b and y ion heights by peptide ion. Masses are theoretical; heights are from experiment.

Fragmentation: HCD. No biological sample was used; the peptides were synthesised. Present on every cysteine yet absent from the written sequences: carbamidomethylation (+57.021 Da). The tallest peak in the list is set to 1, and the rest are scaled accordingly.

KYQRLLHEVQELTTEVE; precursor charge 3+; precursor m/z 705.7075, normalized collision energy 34
148.060;1.000 = y1
247.129;0.284 = y2
470.280;0.034 = b7^2
534.801;0.094 = b8^2
584.335;0.133 = b9^2
648.365;0.214 = b10^2
712.886;0.581 = b11^2
769.428;0.350 = b12^2
802.493;0.072 = b6
819.952;0.134 = b13^2
870.476;0.076 = b14^2
934.997;0.179 = b15^2
939.552;0.044 = b7
984.531;0.034 = b16^2
1068.595;0.043 = b8
1167.663;0.028 = b9

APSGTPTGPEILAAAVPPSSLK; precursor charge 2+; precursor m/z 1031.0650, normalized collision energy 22
147.113;0.010 = y1
169.097;0.011 = b2
414.198;0.147 = b5
531.314;0.024 = y5
612.299;0.039 = b7
628.366;1.000 = y6
669.320;0.040 = b8
798.472;0.039 = y8
824.469;0.341 = y17^2
869.509;0.049 = y9
874.993;0.028 = y18^2
895.416;0.027 = b10
903.504;0.042 = y19^2
940.546;0.053 = y10
995.546;0.042 = y21^2
1008.500;0.059 = b11
1053.630;0.048 = y11
1121.584;0.042 = b12
1192.621;0.025 = b13
1263.658;0.023 = b14
1334.695;0.048 = b15
1392.810;0.064 = y14
1433.763;0.484 = b16
1449.831;0.044 = y15
1647.932;0.128 = y17

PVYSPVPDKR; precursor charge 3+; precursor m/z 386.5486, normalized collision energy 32
175.119;0.327 = y1
197.128;0.168 = b2
258.150;0.311 = y4^2
303.214;1.000 = y2
356.211;0.044 = y6^2
360.192;0.114 = b3
399.727;0.037 = y7^2
418.241;0.129 = y3
447.224;0.842 = b4
515.294;0.950 = y4
544.277;0.147 = b5
614.362;0.029 = y5
643.345;0.013 = b6
711.415;0.101 = y6
798.447;0.044 = y7

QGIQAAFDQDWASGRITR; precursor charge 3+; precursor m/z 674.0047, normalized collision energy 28
175.119;0.086 = y1
186.087;0.080 = b2
299.171;0.168 = b3
389.251;0.015 = y3
427.230;0.091 = b4
473.764;0.260 = y8^2
498.267;0.043 = b5
531.278;0.038 = y9^2
569.304;0.041 = b6
595.307;0.407 = y10^2
652.821;0.279 = y11^2
726.355;0.586 = y12^2
761.873;0.782 = y13^2
797.392;1.000 = y14^2
861.421;0.233 = y15^2
872.924;0.074 = b16^2
946.474;0.125 = y17^2
959.458;0.036 = b9

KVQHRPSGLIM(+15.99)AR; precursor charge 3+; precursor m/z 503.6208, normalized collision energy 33
175.119;0.125 = y1
228.171;0.080 = b2
246.156;0.024 = y2
253.641;0.009 = y4^2
325.198;0.069 = b5^2
356.229;0.032 = b3
393.191;0.031 = y3
417.241;0.004 = b7^2
430.737;0.055 = y8^2
445.751;0.014 = b8^2
493.288;0.035 = b4
502.293;0.048 = b9^2
506.276;0.039 = y4
508.787;0.118 = y9^2
558.835;0.047 = b10^2
577.317;0.402 = y10^2
619.360;0.005 = y5
632.353;0.110 = b11^2
641.346;1.000 = y11^2
649.389;0.022 = b5
667.872;0.009 = b12^2
676.381;0.021 = y6
690.880;0.621 = y12^2
763.413;0.018 = y7
860.466;0.058 = y8

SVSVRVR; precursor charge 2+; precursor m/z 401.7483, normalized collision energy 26
175.119;1.000 = y1
187.108;0.829 = b2
265.182;0.068 = y4^2
274.140;0.144 = b3
274.187;0.159 = y2
308.698;0.348 = y5^2
358.232;0.185 = y6^2
430.288;0.104 = y3
529.309;0.326 = b5
616.389;0.884 = y5
628.378;0.540 = b6

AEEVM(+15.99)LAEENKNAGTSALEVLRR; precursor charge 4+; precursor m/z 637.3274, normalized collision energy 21
201.087;0.387 = b2
330.130;0.115 = b3
429.198;0.047 = b4
472.276;0.007 = y13^3
472.288;0.007 = y8^2
510.290;0.021 = y14^3
522.812;0.008 = y9^2
551.322;0.047 = y10^2
553.304;0.032 = y15^3
586.841;0.024 = y11^2
596.318;0.084 = y16^3
619.997;0.120 = y17^3
643.862;0.052 = y12^2
657.692;0.134 = y18^3
687.814;0.008 = b12^2
689.317;0.022 = b6
706.704;0.371 = y19^3
723.332;0.008 = b13^2
739.727;0.364 = y20^3
760.355;0.016 = b7
764.931;0.008 = y14^2
782.741;1.000 = y21^3
825.755;0.037 = y22^3
889.397;0.008 = b8
893.974;0.007 = y16^2
929.492;0.006 = y17^2
1018.440;0.006 = b9